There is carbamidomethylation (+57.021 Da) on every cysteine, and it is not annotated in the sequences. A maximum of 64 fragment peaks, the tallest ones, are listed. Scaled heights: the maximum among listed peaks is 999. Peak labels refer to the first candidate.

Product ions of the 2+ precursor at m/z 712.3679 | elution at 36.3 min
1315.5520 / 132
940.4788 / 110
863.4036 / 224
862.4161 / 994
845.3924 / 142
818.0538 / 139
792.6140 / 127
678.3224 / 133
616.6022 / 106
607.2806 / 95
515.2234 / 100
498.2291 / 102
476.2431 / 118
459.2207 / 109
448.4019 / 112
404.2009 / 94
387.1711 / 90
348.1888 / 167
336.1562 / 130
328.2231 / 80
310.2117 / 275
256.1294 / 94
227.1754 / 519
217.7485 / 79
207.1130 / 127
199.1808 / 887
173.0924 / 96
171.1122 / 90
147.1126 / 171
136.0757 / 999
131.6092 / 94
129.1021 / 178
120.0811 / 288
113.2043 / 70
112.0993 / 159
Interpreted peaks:
y1+ 147.11
y3+ 348.19
y4+ 476.24
y5+ 607.28
y6+ 678.32
y8+ 862.42
b2+ 227.18
b3+ 328.22
y1-H2O+ 129.10
y4-NH3+ 459.22
y8-NH3+ 845.39
b3-H2O+ 310.21
a2+ 199.18
TA internal 173.09
PSA internal 256.13
TAY internal 336.16
PSAM internal 387.17
immonium Y 136.08
Putative IDs:
#1 LITAYPSAMQNSK (prob. 0.99)
Theoretical neutral mass: 1422.7177 Da
Precursor mass error: +2.5 ppm
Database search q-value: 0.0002
Order not shown by the fragments: A4-Y5, P6-S7, N11-S12

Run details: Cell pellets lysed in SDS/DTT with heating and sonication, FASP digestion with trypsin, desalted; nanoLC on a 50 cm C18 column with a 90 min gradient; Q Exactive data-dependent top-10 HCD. Recorded for this sample: organism: Treponema pedis; material: cell pellet. The proteins were cleaved with trypsin. Instrument | Q Exactive.